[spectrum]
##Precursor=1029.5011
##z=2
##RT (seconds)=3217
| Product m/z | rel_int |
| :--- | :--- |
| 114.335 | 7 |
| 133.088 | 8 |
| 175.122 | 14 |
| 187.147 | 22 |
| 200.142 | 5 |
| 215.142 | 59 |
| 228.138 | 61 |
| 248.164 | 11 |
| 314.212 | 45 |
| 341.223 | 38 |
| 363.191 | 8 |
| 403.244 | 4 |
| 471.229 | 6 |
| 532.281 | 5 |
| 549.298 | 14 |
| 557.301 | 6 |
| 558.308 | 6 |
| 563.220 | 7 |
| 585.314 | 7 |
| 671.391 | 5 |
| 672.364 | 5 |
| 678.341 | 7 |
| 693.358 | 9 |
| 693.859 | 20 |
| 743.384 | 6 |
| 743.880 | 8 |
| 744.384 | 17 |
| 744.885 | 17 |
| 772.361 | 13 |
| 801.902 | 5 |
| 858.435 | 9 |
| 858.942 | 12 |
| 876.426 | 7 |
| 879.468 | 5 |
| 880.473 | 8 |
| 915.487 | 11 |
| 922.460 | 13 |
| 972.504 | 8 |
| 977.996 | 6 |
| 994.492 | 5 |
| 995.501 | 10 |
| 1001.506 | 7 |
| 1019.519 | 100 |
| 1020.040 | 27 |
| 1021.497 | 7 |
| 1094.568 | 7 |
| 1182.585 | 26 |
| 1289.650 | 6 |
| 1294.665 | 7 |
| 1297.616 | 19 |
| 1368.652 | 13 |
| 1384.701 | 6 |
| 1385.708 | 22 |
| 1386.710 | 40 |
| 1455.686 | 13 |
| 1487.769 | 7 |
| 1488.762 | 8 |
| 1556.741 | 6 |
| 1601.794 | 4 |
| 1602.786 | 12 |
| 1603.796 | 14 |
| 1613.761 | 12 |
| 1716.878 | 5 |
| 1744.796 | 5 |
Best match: TLVMGTSADYPPFESVDTK, 0.99
Theoretical neutral mass: 2056.9663 Da | Mass error: +10.4 ppm | Matched intensity: 45% | Cleavages seen: 14 of 18 | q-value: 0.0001 | Observed mass: 2056.988 Da
Fragment ions:
mz,ion
187.147,a2
215.142,b2
248.164,y2
314.212,b3
363.191,y3
471.229,internal-PPFE
549.298,y5
585.314,b6-H2O
678.341,y6
743.384,b8-H2O
876.426,b9
922.460,y8
1001.506,y9-H2O
1019.519,y9
1182.585,y10
1297.616,y11
1368.652,y12
1455.686,y13
1556.741,y14
1613.761,y15
1744.796,y16

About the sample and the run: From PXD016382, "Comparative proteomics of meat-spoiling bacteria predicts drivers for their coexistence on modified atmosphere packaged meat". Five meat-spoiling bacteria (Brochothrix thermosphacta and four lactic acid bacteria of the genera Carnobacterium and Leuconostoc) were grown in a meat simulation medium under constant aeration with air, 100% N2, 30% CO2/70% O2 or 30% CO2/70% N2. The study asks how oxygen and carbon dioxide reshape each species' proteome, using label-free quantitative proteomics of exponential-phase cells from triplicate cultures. Sample conditions: material: bacterial cells; medium: meat simulation medium; time: exponential growth phase. Proteins were cut into peptides with trypsin. Mass spectrometer: Q Exactive HF-X. Fragmentation method: HCD.